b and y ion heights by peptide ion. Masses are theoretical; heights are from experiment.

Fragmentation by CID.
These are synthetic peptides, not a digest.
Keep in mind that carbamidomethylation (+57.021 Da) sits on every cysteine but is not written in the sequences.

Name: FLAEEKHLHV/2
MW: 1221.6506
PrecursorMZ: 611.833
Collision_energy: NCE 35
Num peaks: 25
255.1452 22 y(2)
261.1598 20 b(2)
317.1952 1 y(5)++
332.1969 9 b(3)
359.6921 1 b(6)++
368.2292 7 y(3)
381.7165 3 y(6)++
428.2216 1 b(7)++
446.2378 3 y(7)++
461.2395 13 b(4)
481.7563 58 y(8)++
484.7636 1 b(8)++
505.2881 30 y(4)
538.2984 14 y(9)++
553.2931 100 b(9)++
590.2820 14 b(5)
633.3831 14 y(5)
718.3770 10 b(6)
762.4257 18 y(6)
855.4359 1 b(7)
891.4683 13 y(7)
962.5054 38 y(8)
968.5200 35 b(8)
1075.5895 1 y(9)
1105.5789 1 b(9)

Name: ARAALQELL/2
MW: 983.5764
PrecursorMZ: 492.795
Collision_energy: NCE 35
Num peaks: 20
132.1019 1 y(1)
185.6135 1 b(4)++
228.1455 1 b(2)
242.1555 1 b(5)++
245.1860 5 y(2)
299.1826 1 b(3)
306.1848 1 b(6)++
370.7061 19 b(7)++
374.2286 4 y(3)
427.2481 100 b(8)++
457.2769 1 y(8)++
483.3038 9 b(5)
502.2871 3 y(4)
611.3624 10 b(6)
615.3712 1 y(5)
686.4083 1 y(6)
740.4050 26 b(7)
757.4454 1 y(7)
853.4890 15 b(8)
913.5466 1 y(8)

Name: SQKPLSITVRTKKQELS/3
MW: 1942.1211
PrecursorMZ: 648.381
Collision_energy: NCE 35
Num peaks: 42
216.0979 6 b(2)
219.1339 1 y(2)
221.1264 1 b(4)++
321.1845 1 b(6)++
344.1928 2 b(3)
348.1765 1 y(3)
417.2400 1 y(7)++
428.2504 1 b(8)++
441.2456 1 b(4)
476.2351 1 y(4)
495.2906 1 y(8)++
544.8248 1 y(9)++
554.3297 1 b(5)
555.8351 1 b(10)++
595.3486 3 y(10)++
604.3301 9 y(5)
641.3617 1 b(6)
651.8906 1 y(11)++
670.4064 3 b(12)++
695.4066 3 y(12)++
732.4250 1 y(6)
734.4539 3 b(13)++
751.9487 4 y(13)++
754.4457 1 b(7)
798.4832 2 b(14)++
800.4750 100 y(14)++
833.4727 2 y(7)
855.4935 6 b(8)
863.0045 2 b(15)++
864.5225 49 y(15)++
919.5466 1 b(16)++
928.5518 1 y(16)++
954.5618 1 b(9)
989.5738 1 y(8)
1088.6422 1 y(9)
1110.6630 1 b(10)
1189.6899 1 y(10)
1211.7107 1 b(11)
1302.7739 1 y(11)
1339.8057 1 b(12)
1389.8060 1 y(12)
1502.8900 1 y(13)

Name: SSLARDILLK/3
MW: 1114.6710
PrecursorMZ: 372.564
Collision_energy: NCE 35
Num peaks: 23
147.1128 6 y(1)
175.0713 8 b(2)
187.1441 1 y(3)++
258.1505 1 b(5)++
260.1969 1 y(2)
288.1554 1 b(3)
301.1996 1 y(5)++
315.6639 1 b(6)++
359.1925 1 b(4)
373.2809 1 y(3)
379.2502 1 y(6)++
414.7687 18 y(7)++
428.7480 1 b(8)++
471.3108 100 y(8)++
485.2900 1 b(9)++
486.3650 1 y(4)
514.8268 18 y(9)++
515.2936 18 b(5)
601.3920 1 y(5)
630.3206 1 b(6)
743.4046 1 b(7)
757.4930 1 y(6)
856.4887 1 b(8)

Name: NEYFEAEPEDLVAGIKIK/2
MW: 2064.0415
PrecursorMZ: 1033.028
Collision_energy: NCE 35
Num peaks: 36
388.2918 6 y(3)
407.1561 14 b(3)
501.3759 2 y(4)
543.3319 1 y(10)++
554.2245 4 b(4)
558.3973 6 y(5)
591.8583 2 y(11)++
629.4344 10 y(6)
656.3796 1 y(12)++
683.2672 6 b(5)
691.8981 2 y(13)++
728.5029 5 y(7)
754.3043 6 b(6)
756.4194 3 y(14)++
829.9536 10 y(15)++
841.5870 21 y(8)
883.3469 17 b(7)
903.4332 1 b(16)++
956.6139 5 y(9)
976.0066 4 y(17)++
1085.6565 2 y(10)
1109.4421 1 b(9)
1182.7092 100 y(11)
1224.4691 5 b(10)
1311.7518 21 y(12)
1337.5532 1 b(11)
1382.7889 19 y(13)
1436.6216 3 b(12)
1507.6587 2 b(13)
1511.8315 10 y(14)
1564.6802 1 b(14)
1658.9000 6 y(15)
1677.7643 5 b(15)
1805.8593 1 b(16)
1821.9633 1 y(16)
1918.9432 1 b(17)

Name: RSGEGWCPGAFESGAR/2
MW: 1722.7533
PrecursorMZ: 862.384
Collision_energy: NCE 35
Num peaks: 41
244.1404 10 b(2)
246.1561 2 y(2)
301.1619 5 b(3)
303.1775 3 y(3)
390.2096 70 y(4)
397.6932 1 y(8)++
430.2045 47 b(4)
446.2196 2 y(9)++
487.2259 7 b(5)
494.2087 2 b(9)++
519.2521 7 y(5)
526.2349 2 y(10)++
529.7272 5 b(10)++
603.2615 5 b(11)++
619.2746 4 y(11)++
666.3206 11 y(6)
673.3052 21 b(6)
711.2988 2 b(13)++
712.3066 3 y(13)++
737.3577 10 y(7)
739.8095 9 b(14)++
740.8173 7 y(14)++
775.3281 9 b(15)++
784.3334 7 y(15)++
794.3792 6 y(8)
833.3359 78 b(7)
891.4319 68 y(9)
930.3887 3 b(8)
987.4101 12 b(9)
1051.4625 26 y(10)
1058.4473 34 b(10)
1205.5156 21 b(11)
1237.5419 7 y(11)
1294.5634 100 y(12)
1334.5582 98 b(12)
1421.5903 11 b(13)
1423.6060 4 y(13)
1478.6117 8 b(14)
1480.6274 89 y(14)
1549.6488 30 b(15)
1567.6594 28 y(15)

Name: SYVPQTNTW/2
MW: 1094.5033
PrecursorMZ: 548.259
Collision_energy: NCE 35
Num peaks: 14
205.0972 92 y(1)
251.1026 13 b(2)
306.1448 21 y(2)
350.1711 5 b(3)
420.1878 5 y(3)
521.2354 31 y(4)
575.2824 2 b(5)
649.2940 5 y(5)
676.3301 2 b(6)
746.3468 2 y(6)
790.3730 1 b(7)
845.4152 15 y(7)
891.4207 100 b(8)
1008.4785 1 y(8)